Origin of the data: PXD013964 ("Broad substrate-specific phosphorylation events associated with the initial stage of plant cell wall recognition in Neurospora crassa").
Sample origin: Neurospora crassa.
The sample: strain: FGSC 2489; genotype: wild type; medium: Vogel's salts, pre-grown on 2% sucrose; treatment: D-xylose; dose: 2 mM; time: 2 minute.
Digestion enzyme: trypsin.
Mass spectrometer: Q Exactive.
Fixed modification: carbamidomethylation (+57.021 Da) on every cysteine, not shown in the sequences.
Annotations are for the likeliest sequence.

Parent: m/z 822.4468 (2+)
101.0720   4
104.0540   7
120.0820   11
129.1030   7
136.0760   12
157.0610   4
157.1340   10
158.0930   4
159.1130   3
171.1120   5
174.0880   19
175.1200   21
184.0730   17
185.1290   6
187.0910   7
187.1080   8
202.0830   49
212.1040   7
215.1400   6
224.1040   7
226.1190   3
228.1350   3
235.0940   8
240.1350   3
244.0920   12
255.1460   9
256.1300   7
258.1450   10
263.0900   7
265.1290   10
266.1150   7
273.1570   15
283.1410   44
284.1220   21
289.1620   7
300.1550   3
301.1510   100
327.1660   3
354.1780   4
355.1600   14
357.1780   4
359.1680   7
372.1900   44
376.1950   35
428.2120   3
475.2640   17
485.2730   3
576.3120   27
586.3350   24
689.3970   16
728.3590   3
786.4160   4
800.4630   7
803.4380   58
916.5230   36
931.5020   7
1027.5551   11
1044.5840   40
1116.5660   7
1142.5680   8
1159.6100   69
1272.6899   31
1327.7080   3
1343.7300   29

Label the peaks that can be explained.
175.1200 y1, 289.1620 y2, 376.1950 y3, 475.2640 y4, 576.3120 y5, 689.3970 y6, 803.4380 y7, 916.5230 y8, 1044.5840 y9, 1159.6100 y10, 1272.6899 y11, 1343.7300 y12, 202.0830 b2, 301.1510 b3, 372.1900 b4, 485.2730 b5, 728.3590 b7, 158.0930 y1-NH3, 359.1680 y3-NH3, 786.4160 y7-NH3, 1027.5551 y9-NH3, 184.0730 b2-H2O, 283.1410 b3-H2O, 284.1220 b3-NH3, 354.1780 b4-H2O, 355.1600 b4-NH3, 174.0880 a2, 273.1570 a3, 157.1340 int AI-CO, 159.1130 int SV-CO, 171.1120 int VA, 185.1290 int AI, 187.1080 int SV, 215.1400 int LT, 228.1350 int IN, 240.1350 int SVA-H2O, 244.0920 int DQ, 258.1450 int SVA, 300.1550 int AID, 357.1780 int IDQ, 428.2120 int AIDQ, 101.0720 immonium Q

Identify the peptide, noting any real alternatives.
NSVAIDQINLTVSNR (fairly confident, 90%)

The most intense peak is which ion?
Peak at m/z 301.1510, assigned b3: the first 3 residues (NSV), charge 1+.

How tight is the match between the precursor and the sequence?
The calculated value is m/z 822.4392, and the resulting error is +9.2 ppm.